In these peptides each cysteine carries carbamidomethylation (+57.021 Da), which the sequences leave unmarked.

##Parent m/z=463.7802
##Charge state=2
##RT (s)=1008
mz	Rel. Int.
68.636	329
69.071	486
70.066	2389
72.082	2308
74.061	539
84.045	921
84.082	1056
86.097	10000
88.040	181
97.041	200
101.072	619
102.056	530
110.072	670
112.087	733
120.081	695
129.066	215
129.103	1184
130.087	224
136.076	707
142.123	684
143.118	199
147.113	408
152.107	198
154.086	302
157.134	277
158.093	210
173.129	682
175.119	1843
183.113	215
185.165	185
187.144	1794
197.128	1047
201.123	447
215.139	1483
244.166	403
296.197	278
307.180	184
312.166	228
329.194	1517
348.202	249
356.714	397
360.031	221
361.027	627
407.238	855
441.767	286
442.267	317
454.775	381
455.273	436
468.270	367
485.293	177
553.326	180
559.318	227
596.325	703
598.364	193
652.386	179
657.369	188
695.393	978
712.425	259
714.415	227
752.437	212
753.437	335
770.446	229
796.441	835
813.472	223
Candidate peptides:
  ITVQRPGR (very high, 99%)
PTMs: none
Monoisotopic mass: 925.5457 Da
Explained intensity: 74%
Backbone bonds with an ion: 6 of 7
From protein: Laminin subunit beta-1 (LAMB1, P07942)
Protein positions: 629-636
Protein's organism: Homo sapiens
Specificity: one end was not made by the enzyme
Order taken from the database: P6-G7
Peaks accounted for:
immonium L/I: 86.097
immonium P: 70.066
immonium V: 72.082
y1: 175.119
a2: 187.144
y3: 329.194
b2: 215.139
b2-H2O: 197.128
y6-NH3: 695.393
immonium Q-NH3: 84.045
y7 2+: 407.238
y7-NH3: 796.441
immonium R-NH3: 112.087
y5-NH3: 596.325
internal TV-CO: 173.129
immonium Q: 101.072
immonium T: 74.061
internal TV: 201.123
parent-NH3 2+: 455.273
y6 2+: 356.714
parent-H2O 2+: 454.775
y4-NH3: 468.270
b4: 442.267
b3-H2O: 296.197
y6: 712.425
y6-NH3 2+: 348.202
y3-NH3: 312.166
y7: 813.472
internal TV-H2O: 183.113
b7: 752.437
y1-NH3: 158.093
b5: 598.364
y5 2+: 307.180
y4: 485.293

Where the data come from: Organism of origin: Homo sapiens. Complexome profiling asks how mitochondrial respiratory chain complexes and supercomplexes depend on each other structurally. Recorded for this sample: run type: fraction series; strain: 143B osteosarcoma-derived cybrid; genotype: lacking mitochondrial MT-CO2 (Cox2); extract: blue-native gel slice, in-gel tryptic digest; fraction: 37. Protease: trypsin. MS instrument: Q Exactive | fragmentation: HCD.